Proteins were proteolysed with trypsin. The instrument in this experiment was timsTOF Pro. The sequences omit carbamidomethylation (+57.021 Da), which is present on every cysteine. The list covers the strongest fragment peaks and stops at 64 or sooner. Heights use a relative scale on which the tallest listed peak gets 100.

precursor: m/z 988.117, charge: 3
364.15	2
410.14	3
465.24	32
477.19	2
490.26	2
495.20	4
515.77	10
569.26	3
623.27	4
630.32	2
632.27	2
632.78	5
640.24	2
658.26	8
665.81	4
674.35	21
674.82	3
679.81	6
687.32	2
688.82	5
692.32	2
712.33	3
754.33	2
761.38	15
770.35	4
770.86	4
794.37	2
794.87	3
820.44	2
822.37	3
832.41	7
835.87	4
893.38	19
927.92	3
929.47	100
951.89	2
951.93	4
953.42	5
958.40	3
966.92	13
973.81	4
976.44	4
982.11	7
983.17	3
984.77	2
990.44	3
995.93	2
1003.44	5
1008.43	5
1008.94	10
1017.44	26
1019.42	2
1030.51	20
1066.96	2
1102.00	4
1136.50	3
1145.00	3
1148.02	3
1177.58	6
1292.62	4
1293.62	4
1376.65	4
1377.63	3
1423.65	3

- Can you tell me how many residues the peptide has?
  25 residues in total.

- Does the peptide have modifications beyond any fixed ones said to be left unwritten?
  None to report.

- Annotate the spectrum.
  364.15: internal DFT
410.14: internal YMD
465.24: y9(2+)
490.26: y4
515.77: y10(2+)
623.27: b10-18(2+)
632.27: b10(2+)
674.35: y6
679.81: b11-18(2+)
688.82: b11(2+)
712.33: y13(2+)
761.38: y7
770.35: b12(2+)
770.86: b12(2+) iso1
832.41: y8
835.87: b13(2+)
893.38: b14(2+)
929.47: y9
958.40: b15-17(2+)
966.92: b15(2+)
976.44: b7
982.11: precursor-18(3+)
1008.43: b16-18(2+)
1008.94: b16-17(2+)
1017.44: b16(2+)
1030.51: y10
1136.50: b19-17(2+)
1145.00: b19(2+)
1177.58: y11
1292.62: y12
1293.62: y12 iso1
1376.65: b11
1423.65: y13

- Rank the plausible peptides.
  YDIWHFNAESIYMDFTPASPSESVR (high)

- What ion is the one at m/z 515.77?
  Peak at m/z 515.77, assigned y10(2+): the last 10 residues (TPASPSESVR), charge 2+.

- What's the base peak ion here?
  m/z: 929.47 | Ion: y9 | Description: the last 9 residues (PASPSESVR), charge 1+

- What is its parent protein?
  Chorein N-terminal domain-containing protein (EDS130_LOCUS21770, A0A814RPU9, Adineta ricciae), residues 711 to 735 (other genes whose proteins hold it: 2).